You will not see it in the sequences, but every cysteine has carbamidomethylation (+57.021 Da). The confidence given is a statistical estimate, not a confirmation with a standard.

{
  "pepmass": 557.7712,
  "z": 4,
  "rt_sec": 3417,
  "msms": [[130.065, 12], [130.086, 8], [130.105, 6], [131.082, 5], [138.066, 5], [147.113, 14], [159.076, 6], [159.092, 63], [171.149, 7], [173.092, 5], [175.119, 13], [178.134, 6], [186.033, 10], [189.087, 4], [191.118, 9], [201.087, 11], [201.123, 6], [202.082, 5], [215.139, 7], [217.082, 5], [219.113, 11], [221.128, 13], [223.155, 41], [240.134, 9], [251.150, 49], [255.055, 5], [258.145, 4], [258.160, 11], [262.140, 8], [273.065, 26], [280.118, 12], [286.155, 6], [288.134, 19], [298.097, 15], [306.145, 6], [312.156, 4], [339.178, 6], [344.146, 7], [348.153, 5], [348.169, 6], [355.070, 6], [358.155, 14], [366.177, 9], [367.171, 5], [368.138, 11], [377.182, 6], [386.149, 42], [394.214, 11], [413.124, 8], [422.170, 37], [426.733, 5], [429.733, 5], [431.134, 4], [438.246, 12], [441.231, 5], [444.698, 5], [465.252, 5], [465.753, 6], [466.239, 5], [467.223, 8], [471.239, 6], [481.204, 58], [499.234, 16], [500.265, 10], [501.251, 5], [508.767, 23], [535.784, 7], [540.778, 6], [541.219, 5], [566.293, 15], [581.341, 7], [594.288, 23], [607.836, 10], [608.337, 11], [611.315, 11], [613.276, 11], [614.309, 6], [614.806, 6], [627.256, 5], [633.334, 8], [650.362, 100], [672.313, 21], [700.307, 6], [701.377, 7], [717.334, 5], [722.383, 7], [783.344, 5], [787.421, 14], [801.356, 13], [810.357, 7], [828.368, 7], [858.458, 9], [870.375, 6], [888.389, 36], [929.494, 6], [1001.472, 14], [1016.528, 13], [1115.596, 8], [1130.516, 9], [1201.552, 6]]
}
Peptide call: HLDDLKGTFAQ(+0.98)LSELHCDK
Match confidence: confident
PTMs: deamidation on Q11; Precursor error: -1.0 ppm; Bonds covered: 15 of 18; Precursor neutral mass: 2227.056 Da; Order not shown by the fragments: H1-L2, G7-F9
Ions assigned:
147.113,y(1)
262.140,y(2)
422.170,y(3)
280.118,y(4)++
672.313,y(5)
801.356,y(6)
888.389,y(7)
444.698,y(7)++
1001.472,y(8)
1130.516,y(9)
1201.552,y(10)
251.150,b(2)
366.177,b(3)
481.204,b(4)
594.288,b(5)
722.383,b(6)
614.309,b(11)++
130.086,y(1)-NH3
541.219,y(4)-H2O
783.344,y(6)-H2O
870.375,y(7)-H2O
348.169,b(3)-H2O
540.778,b(10)-H2O++
223.155,a(2)
566.293,a(5)
288.134,int. GTF-H2O
306.145,int. GTF
344.146,int. LDD
348.153,int. FAQ(+0.98)
377.182,int. GTFA
413.124,int. HCD
467.223,int. SELH
614.806,b(11)++ isotope

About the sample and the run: Organism: Homo sapiens. Digestion enzyme: trypsin. Ions fragmented via HCD.